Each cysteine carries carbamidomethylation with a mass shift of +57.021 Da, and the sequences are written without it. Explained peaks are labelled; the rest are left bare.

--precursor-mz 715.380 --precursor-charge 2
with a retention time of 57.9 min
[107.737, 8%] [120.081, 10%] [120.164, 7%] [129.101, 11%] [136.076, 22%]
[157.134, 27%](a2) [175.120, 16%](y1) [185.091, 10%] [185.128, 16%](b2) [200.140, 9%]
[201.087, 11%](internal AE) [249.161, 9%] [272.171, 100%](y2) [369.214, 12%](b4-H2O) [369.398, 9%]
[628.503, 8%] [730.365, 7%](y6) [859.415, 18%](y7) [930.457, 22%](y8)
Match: AITTLAELTEDPR
Conf.: secure, 99%
Next best: -
Calculated mass: 1428.7460 Da; Share of listed intensity explained: 69%; Bond coverage: 6 of 12; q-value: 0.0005; Protein: Uncharacterized protein (ASPBRDRAFT_48613, A0A1L9U4S3); Location: 690-702

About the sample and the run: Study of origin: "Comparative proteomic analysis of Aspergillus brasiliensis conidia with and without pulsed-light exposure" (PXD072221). Origin (species): Aspergillus brasiliensis CBS 101740. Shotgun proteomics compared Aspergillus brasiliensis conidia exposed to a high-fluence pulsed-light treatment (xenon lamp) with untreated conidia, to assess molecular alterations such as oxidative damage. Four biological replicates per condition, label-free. Protease: trypsin. The measurements were made on Q Exactive HF.